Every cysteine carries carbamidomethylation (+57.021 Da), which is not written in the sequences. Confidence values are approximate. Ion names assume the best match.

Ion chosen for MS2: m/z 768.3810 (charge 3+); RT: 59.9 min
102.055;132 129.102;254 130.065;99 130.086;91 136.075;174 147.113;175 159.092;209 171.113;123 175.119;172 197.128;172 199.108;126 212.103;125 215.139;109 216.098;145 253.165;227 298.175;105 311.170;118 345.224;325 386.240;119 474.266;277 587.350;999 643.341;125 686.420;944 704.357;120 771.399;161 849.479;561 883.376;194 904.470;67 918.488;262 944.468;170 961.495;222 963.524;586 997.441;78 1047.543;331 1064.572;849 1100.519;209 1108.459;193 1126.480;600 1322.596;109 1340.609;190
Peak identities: Imm-E at 102.055; Imm-Y at 136.075; Imm-W at 159.092; y1 at 175.119; internal-IT-18 at 197.128; internal-IT at 215.139; internal-TN at 216.098; y2 at 345.224; y3 at 474.266; y4 at 587.350; y5 at 686.420; y6 at 849.479; y7 at 963.524; b10 at 997.441; y8-17 at 1047.543; y8 at 1064.572; b11-18 at 1108.459; b11 at 1126.480; b13-18 at 1322.596; b13 at 1340.609
Peptide: WGPPKDDGGSEITNYVLEK[Acetyl]R (firm, 99%)
Calculated mass: 2302.1230 Da
Precursor mass error: -0.8 ppm
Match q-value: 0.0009
Measured neutral mass: 2302.121 Da

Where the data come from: Taxonomy: Mus musculus. Muscle protein reduced (DTT), alkylated (IAA), trypsin-digested; acetyl-lysine peptides enriched with PTMScan immunoaffinity beads, C18 cleanup; one-hour gradient on Q Exactive HF, technical duplicates. Recorded for this sample: genotype: PABPN1 knockdown (shRNA); extract: acetyl-lysine peptide enrichment. The protease here was trypsin.